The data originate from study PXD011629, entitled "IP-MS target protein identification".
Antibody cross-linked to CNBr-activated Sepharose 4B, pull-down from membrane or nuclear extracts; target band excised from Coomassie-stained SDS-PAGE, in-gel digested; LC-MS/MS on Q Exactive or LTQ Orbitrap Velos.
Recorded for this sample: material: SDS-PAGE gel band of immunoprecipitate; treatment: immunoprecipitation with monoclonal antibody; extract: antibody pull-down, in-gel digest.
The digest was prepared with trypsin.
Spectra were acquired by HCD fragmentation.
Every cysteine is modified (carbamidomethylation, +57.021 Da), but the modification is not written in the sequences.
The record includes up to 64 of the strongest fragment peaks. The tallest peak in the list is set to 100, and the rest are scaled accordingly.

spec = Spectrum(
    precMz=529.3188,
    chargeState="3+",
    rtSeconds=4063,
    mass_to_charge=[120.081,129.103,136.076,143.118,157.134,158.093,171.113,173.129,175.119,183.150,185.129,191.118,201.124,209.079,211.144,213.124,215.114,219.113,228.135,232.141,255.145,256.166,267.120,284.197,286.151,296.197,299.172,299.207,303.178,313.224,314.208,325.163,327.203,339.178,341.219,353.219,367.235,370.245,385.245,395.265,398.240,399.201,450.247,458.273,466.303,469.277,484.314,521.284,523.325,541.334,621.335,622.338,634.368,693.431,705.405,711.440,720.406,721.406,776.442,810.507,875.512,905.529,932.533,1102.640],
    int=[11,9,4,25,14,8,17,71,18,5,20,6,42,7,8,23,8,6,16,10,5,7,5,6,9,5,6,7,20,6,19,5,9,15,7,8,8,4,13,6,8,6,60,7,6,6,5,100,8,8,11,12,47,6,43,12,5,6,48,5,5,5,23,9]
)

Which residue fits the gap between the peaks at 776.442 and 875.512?
The gap is 99.070, which matches valine (V), residue mass 99.068.

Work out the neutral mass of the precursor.
1584.935 Da, the result of (m/z minus 1.00728) times 3.

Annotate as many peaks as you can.
imm F 120.08, internal AV-CO 143.12, internal IA-CO 157.13, y1-NH3 158.09, internal AV 171.11, a2 173.13, y1 175.12, internal IA 185.13, internal AF-CO 191.12, b2 201.12, y2-NH3 215.11, internal AF 219.11, internal AVG 228.14, y2 232.14, internal AAL 256.17, internal IAV 284.20, y3-NH3 286.15, b3-H2O 296.20, internal GVAA 299.17, y3 303.18, b3 314.21, internal VGLG 327.20, internal IAVG 341.22, b4-H2O 367.24, b4 385.25, y4 450.25, b5-H2O 466.30, b5 484.31, y5 521.28, b6 541.33, y6 634.37, y7 705.41, b8 711.44, y8 776.44, b9 810.51, y9 875.51, y10 932.53, y12 1102.64

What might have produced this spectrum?
SLIAVGLGVAALAFAGR
Estimated confidence: high

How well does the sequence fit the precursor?
The mass error is -0.4 ppm, as the calculated m/z is 529.3190.